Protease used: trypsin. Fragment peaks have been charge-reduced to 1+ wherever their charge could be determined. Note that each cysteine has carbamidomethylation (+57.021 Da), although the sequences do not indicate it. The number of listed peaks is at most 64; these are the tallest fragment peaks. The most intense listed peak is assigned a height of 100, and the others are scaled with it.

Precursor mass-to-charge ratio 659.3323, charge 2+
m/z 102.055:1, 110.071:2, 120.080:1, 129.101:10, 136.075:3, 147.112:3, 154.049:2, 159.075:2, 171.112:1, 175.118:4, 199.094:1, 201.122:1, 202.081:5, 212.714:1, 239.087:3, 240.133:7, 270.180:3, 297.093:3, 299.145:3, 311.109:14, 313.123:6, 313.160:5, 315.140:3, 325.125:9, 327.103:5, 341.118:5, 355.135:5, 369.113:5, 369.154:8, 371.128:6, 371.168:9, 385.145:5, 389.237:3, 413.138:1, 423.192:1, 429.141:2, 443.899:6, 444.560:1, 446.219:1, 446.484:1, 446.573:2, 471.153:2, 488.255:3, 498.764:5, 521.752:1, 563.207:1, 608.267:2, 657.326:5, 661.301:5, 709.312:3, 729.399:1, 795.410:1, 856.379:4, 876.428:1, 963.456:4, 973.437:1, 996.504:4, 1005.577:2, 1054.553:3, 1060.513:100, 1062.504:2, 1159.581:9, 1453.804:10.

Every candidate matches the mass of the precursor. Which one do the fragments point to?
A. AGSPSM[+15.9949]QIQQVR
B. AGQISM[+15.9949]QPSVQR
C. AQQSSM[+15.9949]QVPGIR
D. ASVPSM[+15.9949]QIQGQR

The answer is D. Matches among the b and y ions: 1 for A, 1 for B, 2 for C and 8 for D.

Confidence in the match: 99%
Fragment annotation: b2 159.075 | y1 175.118 | b3-H2O 240.133 | y4 488.255 | y9-H2O++ 521.752 | y6 729.399 | y7 876.428 | y8 963.456 | y9 1060.513 | y10 1159.581